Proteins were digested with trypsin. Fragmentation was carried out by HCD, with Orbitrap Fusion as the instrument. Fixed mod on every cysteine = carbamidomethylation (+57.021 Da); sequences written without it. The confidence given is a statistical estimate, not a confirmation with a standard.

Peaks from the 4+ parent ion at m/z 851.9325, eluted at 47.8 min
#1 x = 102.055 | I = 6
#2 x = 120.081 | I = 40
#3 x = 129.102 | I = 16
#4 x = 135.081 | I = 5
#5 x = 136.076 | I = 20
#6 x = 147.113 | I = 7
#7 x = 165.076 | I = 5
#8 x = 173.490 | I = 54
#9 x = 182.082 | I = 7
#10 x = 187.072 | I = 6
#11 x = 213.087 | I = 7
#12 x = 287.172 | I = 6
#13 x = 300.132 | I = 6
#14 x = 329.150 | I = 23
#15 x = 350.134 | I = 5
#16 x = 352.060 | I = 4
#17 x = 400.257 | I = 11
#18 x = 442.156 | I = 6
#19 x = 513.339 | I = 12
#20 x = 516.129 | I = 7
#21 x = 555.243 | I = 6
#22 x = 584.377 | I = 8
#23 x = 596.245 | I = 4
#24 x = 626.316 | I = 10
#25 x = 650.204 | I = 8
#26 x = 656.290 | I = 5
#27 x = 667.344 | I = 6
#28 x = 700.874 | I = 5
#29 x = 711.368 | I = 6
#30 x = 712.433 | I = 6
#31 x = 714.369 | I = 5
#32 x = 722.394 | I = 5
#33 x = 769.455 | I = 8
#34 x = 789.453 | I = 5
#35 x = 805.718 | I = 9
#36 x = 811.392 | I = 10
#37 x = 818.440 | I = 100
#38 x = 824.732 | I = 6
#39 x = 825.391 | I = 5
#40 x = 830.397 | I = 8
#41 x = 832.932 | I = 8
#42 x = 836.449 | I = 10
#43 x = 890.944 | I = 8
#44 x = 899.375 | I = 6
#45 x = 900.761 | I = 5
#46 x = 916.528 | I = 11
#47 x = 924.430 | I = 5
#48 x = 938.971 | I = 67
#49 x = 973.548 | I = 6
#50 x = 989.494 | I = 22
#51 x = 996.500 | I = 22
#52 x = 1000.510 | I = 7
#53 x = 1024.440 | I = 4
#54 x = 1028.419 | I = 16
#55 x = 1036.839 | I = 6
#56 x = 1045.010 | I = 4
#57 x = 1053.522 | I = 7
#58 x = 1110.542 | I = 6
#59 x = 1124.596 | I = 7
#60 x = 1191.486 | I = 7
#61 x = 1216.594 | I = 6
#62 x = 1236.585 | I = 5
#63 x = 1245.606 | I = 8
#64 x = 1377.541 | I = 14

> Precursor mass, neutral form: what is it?
3403.701 Da, calculated as (m/z − 1.00728) × 4.

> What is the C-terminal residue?
K (lysine).

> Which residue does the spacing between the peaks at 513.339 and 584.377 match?
The residue matching the gap of 71.038 is alanine (A), residue mass 71.037.

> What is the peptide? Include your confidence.
TGKILAQGFGPDNQTPDYTYLKGDITAAYSAK
Conf.: 99%

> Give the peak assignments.
120.08 (imm(F)); 129.10 (y1-H2O); 136.08 (imm(Y)); 147.11 (y1); 213.09 (int PD); 287.17 (b3); 400.26 (b4); 513.34 (b5); 584.38 (b6); 626.32 (y17+++); 700.87 (y13++); 711.37 (y7); 712.43 (b7); 714.37 (b14++); 769.46 (b8); 811.39 (y22+++); 830.40 (y23+++); 832.93 (y15++); 916.53 (b9); 938.97 (y17++); 973.55 (b10); 989.49 (y18++); 996.50 (y10); 1045.01 (y19-NH3++); 1053.52 (y19++); 1110.54 (y20++); 1124.60 (y11); 1216.59 (y22++); 1236.59 (y23-NH3++)